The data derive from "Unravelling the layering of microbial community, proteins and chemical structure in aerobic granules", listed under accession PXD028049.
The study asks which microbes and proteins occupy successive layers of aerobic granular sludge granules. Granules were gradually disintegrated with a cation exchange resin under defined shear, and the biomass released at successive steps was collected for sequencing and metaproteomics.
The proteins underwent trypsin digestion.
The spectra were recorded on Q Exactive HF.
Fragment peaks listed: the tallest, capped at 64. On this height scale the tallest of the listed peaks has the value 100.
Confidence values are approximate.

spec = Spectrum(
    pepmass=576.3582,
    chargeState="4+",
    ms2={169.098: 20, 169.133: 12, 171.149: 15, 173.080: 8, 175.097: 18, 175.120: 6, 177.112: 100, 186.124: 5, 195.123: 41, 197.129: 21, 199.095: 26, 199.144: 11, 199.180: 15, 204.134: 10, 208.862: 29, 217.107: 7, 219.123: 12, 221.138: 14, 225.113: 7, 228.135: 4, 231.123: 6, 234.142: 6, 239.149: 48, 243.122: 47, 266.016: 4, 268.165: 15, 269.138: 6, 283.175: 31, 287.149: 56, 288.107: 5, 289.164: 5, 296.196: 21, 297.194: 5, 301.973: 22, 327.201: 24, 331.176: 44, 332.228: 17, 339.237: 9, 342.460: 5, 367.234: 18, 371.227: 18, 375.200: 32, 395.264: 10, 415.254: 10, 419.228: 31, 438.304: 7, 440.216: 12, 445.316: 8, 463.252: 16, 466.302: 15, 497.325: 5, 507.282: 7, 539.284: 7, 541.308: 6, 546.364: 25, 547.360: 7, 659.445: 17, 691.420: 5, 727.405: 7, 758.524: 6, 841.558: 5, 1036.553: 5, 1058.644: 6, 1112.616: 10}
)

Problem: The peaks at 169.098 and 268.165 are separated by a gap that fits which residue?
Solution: gap=99.067; residue=valine (V); residue mass=99.068

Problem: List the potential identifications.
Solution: APVVVPAGVDVKINGQVITIKGK (confidence 0.90)

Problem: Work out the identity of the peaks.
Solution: 169.098: b(2) | 186.124: y(2)-H2O | 204.134: y(2) | 268.165: b(3) | 296.196: y(8)^3 | 332.228: y(3) | 339.237: a(4) | 367.234: b(4) | 445.316: y(4) | 466.302: b(5) | 546.364: y(5) | 659.445: y(6) | 691.420: b(8) | 758.524: y(7) | 1058.644: y(21)-H2O^2

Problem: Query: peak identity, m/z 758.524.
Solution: For m/z 758.524, the assignment is y(7): the last 7 residues (VITIKGK), charge 1+.

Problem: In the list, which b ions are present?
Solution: b2, b3, b4, b5 and b8.

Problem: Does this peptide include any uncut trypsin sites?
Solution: 2 (after K12 and K21).